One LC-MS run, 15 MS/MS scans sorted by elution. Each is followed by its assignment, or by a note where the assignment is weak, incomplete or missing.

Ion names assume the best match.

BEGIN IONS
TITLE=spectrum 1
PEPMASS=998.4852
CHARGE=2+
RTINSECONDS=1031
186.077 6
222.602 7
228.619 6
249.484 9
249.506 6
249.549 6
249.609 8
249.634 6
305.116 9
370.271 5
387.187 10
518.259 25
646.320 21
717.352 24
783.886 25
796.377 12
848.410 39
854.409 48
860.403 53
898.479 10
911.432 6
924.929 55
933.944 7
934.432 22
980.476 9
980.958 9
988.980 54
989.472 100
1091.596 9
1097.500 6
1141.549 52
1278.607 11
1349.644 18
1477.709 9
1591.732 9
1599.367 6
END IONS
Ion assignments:
518.259 y4
646.320 y5 +Q
717.352 y6 +A
854.409 y7 +H
1097.500 y9 +QD
783.886 y13^2
848.410 y14^2 +E
1141.549 b10
1278.607 b11 +H
1349.644 b12 +A
1477.709 b13 +Q
1591.732 b14 +N
796.377 b14^2
860.403 b15^2 +Q
924.929 b16^2 +E
387.187 y3-NH3
988.980 precursor-H2O^2
989.472 precursor-NH3^2
Sequence: LADELRAEQDHAQNQEK isolated at M+1 (near certain)
PTMs: none
Chemical formula: C81H131N27O32
Species: Psylliodes chrysocephalus

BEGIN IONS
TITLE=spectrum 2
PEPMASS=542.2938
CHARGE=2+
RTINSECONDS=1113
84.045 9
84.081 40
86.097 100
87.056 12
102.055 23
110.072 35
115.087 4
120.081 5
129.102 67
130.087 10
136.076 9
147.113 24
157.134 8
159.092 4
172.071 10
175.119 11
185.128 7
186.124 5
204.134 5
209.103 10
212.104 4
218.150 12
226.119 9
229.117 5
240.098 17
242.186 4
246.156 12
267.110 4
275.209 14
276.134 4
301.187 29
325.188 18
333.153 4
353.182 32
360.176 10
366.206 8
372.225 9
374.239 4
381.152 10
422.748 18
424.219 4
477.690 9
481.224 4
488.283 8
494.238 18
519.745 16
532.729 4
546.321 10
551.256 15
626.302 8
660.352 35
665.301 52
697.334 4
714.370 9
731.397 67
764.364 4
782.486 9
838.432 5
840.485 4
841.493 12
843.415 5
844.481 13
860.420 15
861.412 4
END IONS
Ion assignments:
147.113 y1 +K
275.209 y2 +K
546.321 y5 +AAE
731.397 y7 +AN
366.206 y7^2
844.481 y8 +I
422.748 y8^2
240.098 b3 +AN[Ammonia-loss]A
353.182 b4 +I
424.219 b5 +A
129.102 y1-H2O
130.087 y1-NH3
212.104 a3
325.188 a4
84.045 imm(E-H2O)
84.081 imm(K-NH3)
86.097 imm(L/I)
87.056 imm(N)
102.055 imm(E)
Sequence: AN[Ammonia-loss]AIANAAEKK (likely)

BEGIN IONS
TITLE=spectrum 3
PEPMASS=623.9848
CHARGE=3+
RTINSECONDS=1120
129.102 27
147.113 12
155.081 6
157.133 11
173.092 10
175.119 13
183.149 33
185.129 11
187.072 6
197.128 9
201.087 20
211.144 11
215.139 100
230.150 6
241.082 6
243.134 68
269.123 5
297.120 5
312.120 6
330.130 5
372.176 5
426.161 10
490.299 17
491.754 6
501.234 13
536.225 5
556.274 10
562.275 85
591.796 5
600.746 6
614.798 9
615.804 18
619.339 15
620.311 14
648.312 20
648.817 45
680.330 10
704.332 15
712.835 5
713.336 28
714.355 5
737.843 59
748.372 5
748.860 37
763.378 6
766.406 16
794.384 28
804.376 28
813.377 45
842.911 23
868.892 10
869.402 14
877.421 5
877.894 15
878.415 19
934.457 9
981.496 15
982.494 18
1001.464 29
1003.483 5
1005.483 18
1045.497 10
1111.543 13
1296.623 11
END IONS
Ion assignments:
175.119 y1 +R
1001.464 y8
501.234 y8^2
615.804 y10^2 +TK
680.330 y11^2 +E
737.843 y12^2 +D
794.384 y13^2 +I
842.911 y14^2 +P
562.275 y14^3
185.129 b2 +IA
1111.543 y9-H2O
556.274 y9-H2O^2
157.133 a2
Sequence: IAPIDETKPQETQNER isolated at M+1 (near certain)
PTMs: none
Chemical formula: C78H129N23O30
Species: Psylliodes chrysocephalus

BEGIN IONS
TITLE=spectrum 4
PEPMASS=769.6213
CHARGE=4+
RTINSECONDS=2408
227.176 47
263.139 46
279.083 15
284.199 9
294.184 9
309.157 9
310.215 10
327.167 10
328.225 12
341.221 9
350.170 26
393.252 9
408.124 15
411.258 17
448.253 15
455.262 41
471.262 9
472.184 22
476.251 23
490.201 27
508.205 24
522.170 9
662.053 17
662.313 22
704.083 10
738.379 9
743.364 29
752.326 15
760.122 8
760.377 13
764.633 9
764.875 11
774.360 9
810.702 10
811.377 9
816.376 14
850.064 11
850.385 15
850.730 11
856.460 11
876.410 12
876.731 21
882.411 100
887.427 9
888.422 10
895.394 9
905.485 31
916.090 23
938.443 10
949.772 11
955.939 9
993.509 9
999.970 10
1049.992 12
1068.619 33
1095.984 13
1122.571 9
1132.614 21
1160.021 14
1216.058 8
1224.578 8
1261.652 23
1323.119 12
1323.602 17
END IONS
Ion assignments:
455.262 y4
743.364 y7 +SSN
856.460 y8 +I
993.509 y9 +H
1122.571 y10 +E
887.427 y15^2
955.939 y16^2 +H
1049.992 y18^2 +TS
1160.021 y20^2 +GY
816.376 y21^3 +Q
850.064 y22^3 +T
1323.119 y23^2 +P
882.411 y23^3
916.090 y24^3 +T
949.772 y25^3 +T
227.176 b2 +LL
328.225 b3 +T
938.443 b25^3
310.215 b3-H2O
411.258 b4-H2O
764.633 precursor-H2O^4
764.875 precursor-NH3^4
309.157 internal NPP
327.167 internal PTQ
Sequence: LLTTPTQGYTSHFDNFQEHISSNPPNK isolated at M+2 (very likely); LLTTPTQ[Deamidated]GYTSHFDNFQEHISSNPPNK isolated at M+1 (long shot)
PTMs: none
Chemical formula: C136H201N37O45
Species: Psylliodes chrysocephalus

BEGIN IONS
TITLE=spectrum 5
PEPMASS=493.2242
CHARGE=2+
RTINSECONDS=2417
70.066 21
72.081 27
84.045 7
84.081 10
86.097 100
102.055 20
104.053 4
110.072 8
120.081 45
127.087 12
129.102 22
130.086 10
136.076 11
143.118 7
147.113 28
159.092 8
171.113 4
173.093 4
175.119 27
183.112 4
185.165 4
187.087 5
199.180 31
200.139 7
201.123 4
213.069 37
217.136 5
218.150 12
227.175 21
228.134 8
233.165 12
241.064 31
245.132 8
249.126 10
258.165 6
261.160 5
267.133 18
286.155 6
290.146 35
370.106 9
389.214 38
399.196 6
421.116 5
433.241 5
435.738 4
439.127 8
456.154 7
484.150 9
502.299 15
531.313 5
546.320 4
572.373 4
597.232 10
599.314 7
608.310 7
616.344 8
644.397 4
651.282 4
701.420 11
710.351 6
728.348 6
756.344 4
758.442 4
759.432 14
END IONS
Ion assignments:
175.119 y1 +R
290.146 y2 +D
389.214 y3 +V
502.299 y4 +L
616.344 y5 +N
241.064 b2 +C[Pyro-carbamidomethyl]P
370.106 b3 +E
484.150 b4 +N
597.232 b5 +L
599.314 y5-NH3
213.069 a2
456.154 a4
200.139 internal NL-CO
228.134 internal NL
70.066 imm(P)
72.081 imm(V)
84.045 imm(E-H2O)
86.097 imm(L/I)
102.055 imm(E)
Sequence: C[Pyro-carbamidomethyl]PENLVDR (likely)

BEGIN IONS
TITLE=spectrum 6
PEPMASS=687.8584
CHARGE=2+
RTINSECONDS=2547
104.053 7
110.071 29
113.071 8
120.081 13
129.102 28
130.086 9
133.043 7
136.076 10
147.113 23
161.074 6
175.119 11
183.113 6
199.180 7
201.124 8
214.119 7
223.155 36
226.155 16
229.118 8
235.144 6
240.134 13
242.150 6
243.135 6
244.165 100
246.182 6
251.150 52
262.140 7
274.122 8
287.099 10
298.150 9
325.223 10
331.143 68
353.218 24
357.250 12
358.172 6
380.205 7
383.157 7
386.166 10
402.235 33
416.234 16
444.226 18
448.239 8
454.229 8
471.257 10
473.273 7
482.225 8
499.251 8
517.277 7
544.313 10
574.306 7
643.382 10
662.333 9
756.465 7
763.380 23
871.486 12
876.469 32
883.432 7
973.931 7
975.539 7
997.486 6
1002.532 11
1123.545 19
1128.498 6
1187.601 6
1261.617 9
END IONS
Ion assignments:
147.113 y1 +K
262.140 y2 +D
448.239 y4 +SV
662.333 y6 +VD
763.380 y7 +T
876.469 y8 +L
975.539 y9 +V
1261.617 y12 +N[Deamidated]GN
229.118 b2 +LN[Deamidated]
499.251 b5 +GNV
129.102 y1-H2O
130.086 y1-NH3
383.157 b4-NH3
482.225 b5-NH3
997.486 b10-NH3
201.124 a2
471.257 a5
Sequence: LN[Deamidated]GNVLTVDSVDK (near certain)
PTMs: deamidation on N2
Chemical formula: C58H99N15O23
Species: Psylliodes chrysocephalus

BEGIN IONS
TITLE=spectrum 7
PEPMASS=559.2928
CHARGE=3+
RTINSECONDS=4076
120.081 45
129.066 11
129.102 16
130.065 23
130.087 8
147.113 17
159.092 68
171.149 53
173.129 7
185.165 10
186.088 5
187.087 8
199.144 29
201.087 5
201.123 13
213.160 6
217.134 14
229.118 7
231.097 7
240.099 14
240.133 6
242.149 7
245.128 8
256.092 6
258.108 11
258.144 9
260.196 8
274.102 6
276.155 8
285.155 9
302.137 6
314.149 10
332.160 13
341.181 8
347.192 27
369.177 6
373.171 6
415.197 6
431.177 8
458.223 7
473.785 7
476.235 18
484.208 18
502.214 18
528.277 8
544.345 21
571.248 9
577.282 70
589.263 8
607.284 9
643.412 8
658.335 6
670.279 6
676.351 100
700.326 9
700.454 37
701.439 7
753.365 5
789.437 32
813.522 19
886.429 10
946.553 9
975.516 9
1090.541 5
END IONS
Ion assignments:
147.113 y1 +K
276.155 y2 +E
347.192 y3 +A
476.235 y4 +E
577.282 y5 +T
676.351 y6 +V
789.437 y7 +L
975.516 y8 +W
1090.541 y9 +D
199.144 b2 +VV
886.429 b8
129.102 y1-H2O
130.087 y1-NH3
258.144 y2-H2O
458.223 y4-H2O
658.335 y6-H2O
171.149 a2
173.129 internal SL-CO
185.165 internal LV-CO
201.087 internal EA
201.123 internal SL
213.160 internal LV
229.118 internal VE
231.097 internal TE
256.092 internal EGS-H2O
274.102 internal EGS
302.137 internal TEA
373.171 internal VEGS
415.197 internal LDW
431.177 internal TEAE
159.092 imm(W)
Sequence: VVEGSLDWLVTEAEK isolated at M+1 (near certain)
PTMs: none
Chemical formula: C75H119N17O26
Species: Psylliodes chrysocephalus

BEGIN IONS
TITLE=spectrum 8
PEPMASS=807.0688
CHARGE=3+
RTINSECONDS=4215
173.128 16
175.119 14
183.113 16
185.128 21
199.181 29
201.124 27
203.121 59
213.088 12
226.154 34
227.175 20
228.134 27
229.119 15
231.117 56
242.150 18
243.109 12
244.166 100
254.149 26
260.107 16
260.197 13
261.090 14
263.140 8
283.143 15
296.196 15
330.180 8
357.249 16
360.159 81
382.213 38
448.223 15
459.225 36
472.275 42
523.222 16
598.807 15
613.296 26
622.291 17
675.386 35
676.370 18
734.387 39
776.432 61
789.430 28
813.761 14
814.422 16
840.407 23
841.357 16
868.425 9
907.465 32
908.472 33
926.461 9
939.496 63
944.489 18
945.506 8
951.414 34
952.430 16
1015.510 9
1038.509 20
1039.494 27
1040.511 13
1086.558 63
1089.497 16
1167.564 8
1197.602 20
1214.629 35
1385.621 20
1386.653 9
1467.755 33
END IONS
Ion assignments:
244.166 y2 +PK
357.249 y3 +L
675.386 y6 +GNF
776.432 y7 +T
939.496 y8 +Y
1086.558 y9 +F
1214.629 y10 +Q
1467.755 y13 +PGV
734.387 y13^2
231.117 b2 +VM
360.159 b3 +E
459.225 b4 +V
622.291 b5 +Y
951.414 b8 +SNQ
226.154 y2-H2O
1197.602 y10-NH3
598.807 y10-H2O^2
203.121 a2
201.124 internal EV-CO
228.134 internal VQ
229.119 internal EV
243.109 internal NQ
254.149 internal PGV
261.090 internal ME
263.140 internal VY
283.143 internal QPG
523.222 internal MEVY
Sequence: VMEVYSNQPGVQFYTGNFLPK isolated at M+1 (near certain)
PTMs: none
Chemical formula: C112H164N26O32S
Species: Psylliodes chrysocephalus

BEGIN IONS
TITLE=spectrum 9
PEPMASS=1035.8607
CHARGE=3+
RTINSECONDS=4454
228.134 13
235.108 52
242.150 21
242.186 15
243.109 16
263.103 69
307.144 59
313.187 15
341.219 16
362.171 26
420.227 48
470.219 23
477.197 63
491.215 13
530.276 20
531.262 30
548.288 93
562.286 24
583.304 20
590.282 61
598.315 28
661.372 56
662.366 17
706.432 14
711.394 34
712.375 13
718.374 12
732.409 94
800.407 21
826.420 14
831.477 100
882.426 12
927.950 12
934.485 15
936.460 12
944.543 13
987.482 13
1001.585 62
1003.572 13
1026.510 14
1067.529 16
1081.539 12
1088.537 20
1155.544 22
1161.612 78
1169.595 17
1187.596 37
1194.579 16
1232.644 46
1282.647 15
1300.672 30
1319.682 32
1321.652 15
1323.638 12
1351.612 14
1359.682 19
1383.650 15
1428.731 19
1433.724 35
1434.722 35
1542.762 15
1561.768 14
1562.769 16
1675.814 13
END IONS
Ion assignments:
307.144 y2 +C[Carbamidomethyl]K
420.227 y3 +L
548.288 y4 +Q
661.372 y5 +I
732.409 y6 +A
831.477 y7 +V
1001.585 y9 +GI
1161.612 y10 +C[Carbamidomethyl]
1232.644 y11 +A
1319.682 y12 +S
1433.724 y13 +N
1561.768 y15 +GA
1675.814 y16 +N
263.103 b2 +DF
362.171 b3 +V
477.197 b4 +D
590.282 b5 +L
718.374 b6 +K
987.482 b9 +PGD
1088.537 b10 +T
1187.596 b11 +V
1300.672 b12 +L
1428.731 b13 +Q
1542.762 b14 +N
800.407 b15^2 +G
936.460 b18^2 +ANS
530.276 y4-H2O
531.262 y4-NH3
1169.595 b11-H2O
927.950 b18-NH3^2
235.108 a2
562.286 a5
242.150 internal LQ
242.186 internal LK
243.109 internal QN
313.187 internal AIQ
341.219 internal VLQ
1434.722 y13 iso1
1562.769 y15 iso1
Sequence: DFVDLKPGDTVLQNGANSAC[Carbamidomethyl]GIVAIQLC[Carbamidomethyl]K isolated at M+2 (near certain)
PTMs: carbamidomethylation on C20 and carbamidomethylation on C28
Chemical formula: C133H219N37O44S2
Species: Psylliodes chrysocephalus

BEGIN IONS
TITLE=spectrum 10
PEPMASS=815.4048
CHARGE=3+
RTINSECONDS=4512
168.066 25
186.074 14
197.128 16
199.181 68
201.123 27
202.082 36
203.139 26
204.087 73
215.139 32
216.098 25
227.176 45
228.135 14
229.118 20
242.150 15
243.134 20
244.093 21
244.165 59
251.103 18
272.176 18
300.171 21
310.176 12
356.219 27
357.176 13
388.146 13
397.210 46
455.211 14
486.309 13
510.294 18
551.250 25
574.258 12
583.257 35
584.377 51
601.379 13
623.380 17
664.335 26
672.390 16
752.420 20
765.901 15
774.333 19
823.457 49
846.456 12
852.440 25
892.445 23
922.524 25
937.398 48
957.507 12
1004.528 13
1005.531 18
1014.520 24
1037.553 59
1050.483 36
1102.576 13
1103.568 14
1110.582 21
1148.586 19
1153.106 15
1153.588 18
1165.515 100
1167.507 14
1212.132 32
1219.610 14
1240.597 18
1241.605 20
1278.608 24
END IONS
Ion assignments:
310.176 y2 +YK
397.210 y3 +S
510.294 y4 +I
623.380 y5 +L
752.420 y6 +E
823.457 y7 +A
922.524 y8 +V
1037.553 y9 +D
216.098 b2 +TN
774.333 b7
937.398 b8 +Y
1050.483 b9 +I
1165.515 b10 +D
583.257 b10^2
1278.608 b11 +I
1148.586 y10-NH3
574.258 b10-H2O^2
356.219 internal ELI
357.176 internal DIQ
Sequence: TNTDRDAYIDIQDVAELISYK isolated at M+1 (near certain)
PTMs: none
Chemical formula: C106H167N27O39
Species: Psylliodes chrysocephalus

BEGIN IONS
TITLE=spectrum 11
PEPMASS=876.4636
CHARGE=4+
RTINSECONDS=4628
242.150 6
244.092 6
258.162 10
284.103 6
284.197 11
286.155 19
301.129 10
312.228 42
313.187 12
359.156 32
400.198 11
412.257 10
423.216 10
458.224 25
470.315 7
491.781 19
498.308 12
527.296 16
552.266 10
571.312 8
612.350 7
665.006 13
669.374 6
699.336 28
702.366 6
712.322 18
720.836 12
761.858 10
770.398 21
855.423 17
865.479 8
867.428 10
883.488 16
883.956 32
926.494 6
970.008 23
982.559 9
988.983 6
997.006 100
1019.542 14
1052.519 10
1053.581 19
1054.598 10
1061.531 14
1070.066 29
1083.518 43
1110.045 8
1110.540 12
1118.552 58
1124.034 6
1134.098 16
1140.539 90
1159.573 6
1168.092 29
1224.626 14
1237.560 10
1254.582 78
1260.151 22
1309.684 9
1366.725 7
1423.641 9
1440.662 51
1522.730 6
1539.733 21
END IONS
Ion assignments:
865.479 y7
883.956 y15^2
997.006 y17^2 +PE
665.006 y17^3
1061.531 y18^2 +E
1118.552 y19^2 +N
1168.092 y20^2 +V
1224.626 y21^2 +L
1260.151 y22^2 +A
1309.684 y23^2 +V
359.156 b3 +TEQ
458.224 b4 +V
571.312 b5 +I
770.398 b7 +QA
883.488 b8 +L
982.559 b9 +V
1053.581 b10 +A
1052.519 y18-H2O^2
1110.045 y19-NH3^2
1159.573 y20-NH3^2
1366.725 b25-NH3^2
284.197 internal ALV
313.187 internal IQA
412.257 internal VIQA
1110.540 y19-NH3^2 iso1
Sequence: TEQVIQALVALVNEPEPEHPLRGDLAEEYLK isolated at M+2 (very likely)
PTMs: none
Chemical formula: C156H250N40O51
Species: Psylliodes chrysocephalus

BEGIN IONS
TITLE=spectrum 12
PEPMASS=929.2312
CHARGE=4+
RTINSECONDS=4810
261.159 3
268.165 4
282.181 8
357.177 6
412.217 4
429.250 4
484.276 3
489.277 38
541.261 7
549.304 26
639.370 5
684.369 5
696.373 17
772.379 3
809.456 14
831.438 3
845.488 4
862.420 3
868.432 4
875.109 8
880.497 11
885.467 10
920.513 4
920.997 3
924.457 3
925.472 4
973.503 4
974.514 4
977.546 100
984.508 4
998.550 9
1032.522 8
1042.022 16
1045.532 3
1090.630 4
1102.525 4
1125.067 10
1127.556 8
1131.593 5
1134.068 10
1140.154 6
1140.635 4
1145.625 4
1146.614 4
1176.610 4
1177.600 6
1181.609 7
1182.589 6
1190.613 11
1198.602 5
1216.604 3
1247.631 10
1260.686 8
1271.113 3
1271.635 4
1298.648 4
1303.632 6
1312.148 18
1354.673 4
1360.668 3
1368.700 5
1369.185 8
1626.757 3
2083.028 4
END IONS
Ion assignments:
549.304 y5
696.373 y6 +F
809.456 y7 +I
880.497 y8 +A
977.546 y9 +P
489.277 y9^2
1090.630 y10 +L
772.379 b7
885.467 b8 +L
998.550 b9 +L
1145.625 b10 +F
984.508 b17^2
2083.028 b18 +D
1042.022 b18^2
1134.068 b20^2 +PS
1190.613 b21^2 +L
1247.631 b22^2 +N
1312.148 b23^2 +E
875.109 b23^3
1368.700 b24^2 +L
920.997 y17-H2O^2
868.432 b8-NH3
1125.067 b20-H2O^2
1181.609 b21-H2O^2
1303.632 b23-NH3^2
261.159 internal LF
282.181 internal LPA
357.177 internal ENL
412.217 internal PSLN
429.250 internal PAIF
541.261 internal PSLNE
Sequence: LKAESENLLFDETNIHIDPSLNELPAIFPSAFK isolated at M+1 (very likely)
PTMs: none
Chemical formula: C170H262N40O53
Species: Psylliodes chrysocephalus

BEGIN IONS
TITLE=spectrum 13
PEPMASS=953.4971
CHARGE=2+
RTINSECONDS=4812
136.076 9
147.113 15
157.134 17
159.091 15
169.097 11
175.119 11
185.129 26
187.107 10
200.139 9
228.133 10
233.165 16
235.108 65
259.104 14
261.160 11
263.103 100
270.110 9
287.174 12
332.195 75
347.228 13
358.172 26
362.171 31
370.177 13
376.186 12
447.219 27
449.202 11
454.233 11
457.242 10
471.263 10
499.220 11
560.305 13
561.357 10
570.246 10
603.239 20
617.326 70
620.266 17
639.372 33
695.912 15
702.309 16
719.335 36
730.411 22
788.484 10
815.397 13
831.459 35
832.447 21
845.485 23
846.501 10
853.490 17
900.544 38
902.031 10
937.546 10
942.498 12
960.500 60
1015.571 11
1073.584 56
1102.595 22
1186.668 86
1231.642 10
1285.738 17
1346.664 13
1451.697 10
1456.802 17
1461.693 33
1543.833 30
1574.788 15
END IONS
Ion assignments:
147.113 y1 +K
347.228 y3 +SL
561.357 y5 +TL
900.544 y8 +PLE
1015.571 y9 +D
1102.595 y10 +S
1231.642 y11 +E
1346.664 y12 +D
1461.693 y13 +D
1574.788 y14 +L
185.129 b2 +AL
332.195 b3 +F
560.305 b5 +LD
157.134 a2
376.186 internal FLD
Sequence: ALFLDDESDPLETLSLK (very likely)
PTMs: none
Chemical formula: C85H136N18O31
Species: Psylliodes chrysocephalus
Termini: one end was not made by the enzyme

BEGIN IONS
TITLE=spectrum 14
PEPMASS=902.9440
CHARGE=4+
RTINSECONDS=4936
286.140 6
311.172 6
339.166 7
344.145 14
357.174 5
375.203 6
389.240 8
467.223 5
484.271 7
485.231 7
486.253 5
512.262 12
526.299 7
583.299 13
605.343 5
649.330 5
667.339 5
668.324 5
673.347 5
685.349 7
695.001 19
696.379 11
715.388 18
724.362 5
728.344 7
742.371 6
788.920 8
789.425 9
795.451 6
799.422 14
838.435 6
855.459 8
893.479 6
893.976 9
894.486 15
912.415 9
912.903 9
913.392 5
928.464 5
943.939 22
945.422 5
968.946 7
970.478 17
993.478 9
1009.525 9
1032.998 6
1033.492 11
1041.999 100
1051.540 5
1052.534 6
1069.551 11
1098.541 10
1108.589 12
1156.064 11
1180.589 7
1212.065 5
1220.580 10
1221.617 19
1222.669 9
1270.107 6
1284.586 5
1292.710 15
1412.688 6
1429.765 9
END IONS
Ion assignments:
389.240 y3 +EIK
526.299 y4 +H
799.422 y6 +SW
1180.589 y9 +HMI
943.939 y15^2
993.478 y16^2 +V
1041.999 y17^2 +P
695.001 y17^3
1098.541 y18^2 +L
1156.064 y19^2 +D
1220.580 y20^2 +E
1270.107 y21^2 +V
357.174 b3 +ENL
485.231 b4 +Q
685.349 b6 +SL
742.371 b7 +G
855.459 b8 +I
970.478 b9 +D
1069.551 b10 +V
1412.688 b13 +VED
894.486 y7-H2O
1032.998 y17-H2O^2
1033.492 y17-NH3^2
1212.065 y20-NH3^2
339.166 b3-H2O
467.223 b4-H2O
667.339 b6-H2O
668.324 b6-NH3
724.362 b7-H2O
838.435 b8-NH3
1051.540 b10-H2O
1052.534 b10-NH3
286.140 internal GID
344.145 internal VED
Sequence: ENLQSLGIDVVEDLPVGQFMQDHMISWHEIK isolated at M+1 (near certain)
PTMs: none
Chemical formula: C160H247N41O50S2
Species: Psylliodes chrysocephalus

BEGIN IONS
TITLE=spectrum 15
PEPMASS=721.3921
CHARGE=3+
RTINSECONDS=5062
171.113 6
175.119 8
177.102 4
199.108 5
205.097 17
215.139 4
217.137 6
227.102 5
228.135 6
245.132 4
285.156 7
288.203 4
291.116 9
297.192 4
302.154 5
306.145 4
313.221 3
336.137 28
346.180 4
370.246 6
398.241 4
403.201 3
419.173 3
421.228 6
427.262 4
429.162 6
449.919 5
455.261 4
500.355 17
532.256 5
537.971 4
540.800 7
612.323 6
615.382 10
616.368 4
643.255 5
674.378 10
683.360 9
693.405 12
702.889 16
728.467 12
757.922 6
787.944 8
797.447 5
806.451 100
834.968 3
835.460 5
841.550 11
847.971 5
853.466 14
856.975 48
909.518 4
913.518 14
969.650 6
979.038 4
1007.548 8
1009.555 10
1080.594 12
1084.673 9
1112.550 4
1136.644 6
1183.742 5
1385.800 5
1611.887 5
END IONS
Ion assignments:
175.119 y1 +R
288.203 y2 +I
500.355 y4 +LV
615.382 y5 +D
728.467 y6 +L
841.550 y7 +L
969.650 y8 +K
1084.673 y9 +D
1183.742 y10 +V
1385.800 y12 +SD
693.405 y12^2
757.922 y13^2 +E
1611.887 y14 +P
806.451 y14^2
856.975 y15^2 +T
913.518 y16^2 +L
979.038 y17^2 +M
1007.548 y18^2 +G
205.097 b2 +FG
336.137 b3 +M
370.246 y3-NH3
797.447 y14-H2O^2
847.971 y15-H2O^2
532.256 b5-H2O
177.102 a2
171.113 internal TP-CO
199.108 internal TP
215.139 internal LT
217.137 internal ML-CO
227.102 internal PE
245.132 internal ML
302.154 internal GML
346.180 internal MLT
403.201 internal GMLT
429.162 internal PESD
643.255 internal PESDVD
Sequence: FGMLTPESDVDKLLDLVIR isolated at M+1 (near certain)
PTMs: none
Chemical formula: C97H161N23O30S
Species: Psylliodes chrysocephalus

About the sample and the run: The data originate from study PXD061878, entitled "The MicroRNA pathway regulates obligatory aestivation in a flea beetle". Sample organism: Psylliodes chrysocephalus. Experimental condition: material: whole body, adult females (pool of 4). Protease for the digest: trypsin. Spectra were recorded on Q Exactive using HCD fragmentation.